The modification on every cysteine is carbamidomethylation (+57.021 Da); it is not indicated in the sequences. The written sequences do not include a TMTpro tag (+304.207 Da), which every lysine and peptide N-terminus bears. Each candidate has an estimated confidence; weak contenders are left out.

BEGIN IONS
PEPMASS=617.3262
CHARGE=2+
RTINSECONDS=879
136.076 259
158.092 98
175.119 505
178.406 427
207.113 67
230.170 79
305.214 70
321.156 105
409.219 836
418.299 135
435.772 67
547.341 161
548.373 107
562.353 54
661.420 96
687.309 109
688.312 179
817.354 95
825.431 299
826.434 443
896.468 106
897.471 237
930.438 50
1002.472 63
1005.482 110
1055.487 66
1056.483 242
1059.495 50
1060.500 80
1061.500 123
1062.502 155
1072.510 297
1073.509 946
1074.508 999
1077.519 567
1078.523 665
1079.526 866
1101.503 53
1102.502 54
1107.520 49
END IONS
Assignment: IEYDAYR [50%] / LEYDAYR [50%]
The I/L forms fit the peaks equally well.
Peak annotations for the leading candidate: 409.219 (y3); 175.119 (y1); 825.431 (b4); 136.076 (imm Y); 547.341 (b2); 418.299 (b1); 687.309 (y5); 896.468 (b5); 321.156 (y2-NH3); 158.092 (y1-NH3); 305.214 (whole tag)

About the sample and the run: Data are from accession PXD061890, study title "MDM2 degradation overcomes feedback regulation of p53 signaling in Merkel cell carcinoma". Organism(s): Homo sapiens. Cleavage enzyme: trypsin. The instrument in this experiment was Orbitrap Fusion Lumos; ions were fragmented by HCD.